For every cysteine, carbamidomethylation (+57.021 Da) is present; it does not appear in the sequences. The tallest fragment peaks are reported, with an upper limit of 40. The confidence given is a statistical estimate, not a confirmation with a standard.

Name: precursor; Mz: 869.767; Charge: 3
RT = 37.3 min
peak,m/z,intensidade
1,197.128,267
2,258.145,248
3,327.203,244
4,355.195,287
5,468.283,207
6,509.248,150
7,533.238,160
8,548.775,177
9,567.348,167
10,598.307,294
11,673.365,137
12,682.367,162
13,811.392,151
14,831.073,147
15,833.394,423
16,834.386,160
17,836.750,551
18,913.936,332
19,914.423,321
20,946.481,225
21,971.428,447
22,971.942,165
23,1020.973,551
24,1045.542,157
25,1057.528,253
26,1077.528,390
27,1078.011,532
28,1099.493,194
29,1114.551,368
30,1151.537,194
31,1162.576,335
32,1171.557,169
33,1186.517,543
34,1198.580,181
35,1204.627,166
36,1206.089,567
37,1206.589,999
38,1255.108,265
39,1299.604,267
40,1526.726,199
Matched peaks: 811.392 y6, 971.428 y7 +C, 1099.493 y8 +Q, 1186.517 y9 +S, 1299.604 y10 +L, 1526.726 y12 +NL, 913.936 y14^2 +YH, 1020.973 y16^2 +VD, 1077.528 y17^2 +I, 1162.576 y19^2 +GL, 1206.089 y20^2 +S, 836.750 y21^3 +P, 197.128 b2 +VP, 567.348 b6, 598.307 b11^2, 258.145 int(SGL), 355.195 int(PSGL), 468.283 int(PSGLI), 1206.589 y20^2+i
Leading candidate: VPSGLIVDYHNLLSQCEESYRK
Est. probability: 0.99
Chemical formula: C114H179N31O37S
Calculated monoisotopic mass: 2606.2799 Da
Share of listed intensity explained: 60%
Protein match: SHC SH2 domain-binding protein 1 (SHCBP1, Q8NEM2)
Location: 239-260
Observed mass: 2606.279 Da
Order not shown by the fragments: G4-L5, V7-D8, Y9-H10, E17-K22

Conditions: Taxonomy: Homo sapiens. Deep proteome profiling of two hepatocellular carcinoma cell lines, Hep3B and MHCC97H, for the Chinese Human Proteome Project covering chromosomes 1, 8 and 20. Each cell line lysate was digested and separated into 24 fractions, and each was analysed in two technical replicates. The sample: run type: fraction series; strain: MHCC97H; material: cells; health: hepatocellular carcinoma; method: Q Exactive, data-dependent LC-MS/MS; fraction: fraction 12. Which fragmentation method? HCD.